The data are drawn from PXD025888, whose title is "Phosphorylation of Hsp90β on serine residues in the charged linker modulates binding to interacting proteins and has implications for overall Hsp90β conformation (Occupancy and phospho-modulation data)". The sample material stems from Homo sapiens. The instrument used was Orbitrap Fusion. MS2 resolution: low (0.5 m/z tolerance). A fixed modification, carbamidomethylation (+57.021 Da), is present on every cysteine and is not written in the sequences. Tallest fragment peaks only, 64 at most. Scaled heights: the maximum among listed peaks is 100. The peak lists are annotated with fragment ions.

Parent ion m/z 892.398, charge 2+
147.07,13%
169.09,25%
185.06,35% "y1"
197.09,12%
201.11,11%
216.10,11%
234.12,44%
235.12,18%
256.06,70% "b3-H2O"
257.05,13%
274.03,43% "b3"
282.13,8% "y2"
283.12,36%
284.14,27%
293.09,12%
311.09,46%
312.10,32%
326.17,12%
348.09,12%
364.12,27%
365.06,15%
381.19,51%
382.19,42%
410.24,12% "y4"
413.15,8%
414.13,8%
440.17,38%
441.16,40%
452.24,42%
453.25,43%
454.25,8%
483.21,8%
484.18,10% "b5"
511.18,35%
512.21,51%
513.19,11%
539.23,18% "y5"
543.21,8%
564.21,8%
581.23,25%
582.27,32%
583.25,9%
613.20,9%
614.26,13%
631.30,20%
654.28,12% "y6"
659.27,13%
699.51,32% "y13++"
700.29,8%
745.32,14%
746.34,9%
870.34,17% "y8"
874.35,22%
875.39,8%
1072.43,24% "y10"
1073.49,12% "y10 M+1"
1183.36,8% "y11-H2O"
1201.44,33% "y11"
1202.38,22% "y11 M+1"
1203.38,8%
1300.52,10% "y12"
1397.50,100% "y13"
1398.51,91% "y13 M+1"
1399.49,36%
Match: DSAIPVESDTDDEGAPR(+10.01)
Confidence: 99%
Lower-ranked matches: n/a
Modified residues: a heavy SILAC label on R17 | Elemental formula: C65[13C]6H112N16[15N]4O33 | Share of listed intensity explained: 36% | Cleavages seen: 11 of 16 | Source protein: 60S ribosomal export protein NMD3 (NMD3, Q96D46) | Location: 461-477 | Organism: Homo sapiens | Order not fixed by the main ion series: D1-A3, S8-D9, T10-D11, G14-A15